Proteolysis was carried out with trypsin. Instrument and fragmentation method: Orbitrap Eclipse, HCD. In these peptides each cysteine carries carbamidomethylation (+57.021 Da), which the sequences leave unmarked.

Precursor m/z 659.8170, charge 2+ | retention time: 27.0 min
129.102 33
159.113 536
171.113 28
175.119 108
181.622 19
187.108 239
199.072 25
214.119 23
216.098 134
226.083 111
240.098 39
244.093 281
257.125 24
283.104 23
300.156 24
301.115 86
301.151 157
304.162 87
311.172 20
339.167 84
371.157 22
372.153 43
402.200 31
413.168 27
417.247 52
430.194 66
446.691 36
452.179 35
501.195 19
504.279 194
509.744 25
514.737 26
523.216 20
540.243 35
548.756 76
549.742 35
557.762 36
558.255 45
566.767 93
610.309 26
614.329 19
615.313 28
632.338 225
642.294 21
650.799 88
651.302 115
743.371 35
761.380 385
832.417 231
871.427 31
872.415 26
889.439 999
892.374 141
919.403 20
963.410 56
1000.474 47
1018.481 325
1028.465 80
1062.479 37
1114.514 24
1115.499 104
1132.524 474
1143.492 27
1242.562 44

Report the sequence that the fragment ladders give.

Precursor m/z 659.8170 at 2+ works out to 1317.619 Da neutral mass.

Starting from water plus a proton (19.018), the y series reads from the C-terminus:
y1 175.119: +156.101 = R
y2 304.162: +129.043 = E
y3 417.247: +113.085 = L/I
y4 504.279: +87.032 = S
y5 632.338: +128.059 = Q
y6 761.380: +129.042 = E
y7 832.417: +71.037 = A
y8 889.439: +57.022 = G
y9 1018.481: +129.042 = E
y10 1132.524: +114.043 = N
Whole peptide (MH+) minus the last y ion: 186.10 = possibly S + V (order not shown)

Start at 1.007 (a proton) and follow the b series from the N-terminus:
b2 187.108: +186.101 = possibly S + V (order not shown)
b3 301.151: +114.043 = N
b4 430.194: +129.043 = E
b ion 558.255: +128.061 = possibly Q, or A + G (order not shown)

The steps fix <186.101>NEGAEQSLER, where a mass stands for residues that they leave open. Read L as L or I.

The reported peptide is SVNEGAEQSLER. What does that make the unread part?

186.101: SV, 186.100 by calculation
Calculated mass 1317.616 Da; observed 1317.619 Da.

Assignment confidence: 99%
Assigned peaks: y8+ = 889.439, a2+ = 159.113, y10+ = 1132.524, y6+ = 761.380, y9+ = 1018.481, internal NE = 244.093, b2+ = 187.108, y7+ = 832.417, y5+ = 632.338, y4+ = 504.279, b3+ = 301.151, internal QS = 216.098, p-NH3++ = 651.302, internal NE-H2O = 226.083, y1+ = 175.119, y10-NH3+ = 1115.499, y10++ = 566.767, y2+ = 304.162, internal NEG = 301.115, b4+ = 430.194, y3+ = 417.247, y9-H2O+ = 1000.474, b6+ = 558.255, internal NEGA = 372.153, y10-H2O++ = 557.762, b6-H2O+ = 540.243, y6-H2O+ = 743.371, a4+ = 402.200, y8-H2O+ = 871.427, y5-NH3+ = 615.313, b4-NH3+ = 413.168, y8-NH3+ = 872.415, y9++ = 509.744, y10-H2O+ = 1114.514, internal NEG-H2O = 283.104, internal VN = 214.119, y5-H2O+ = 614.329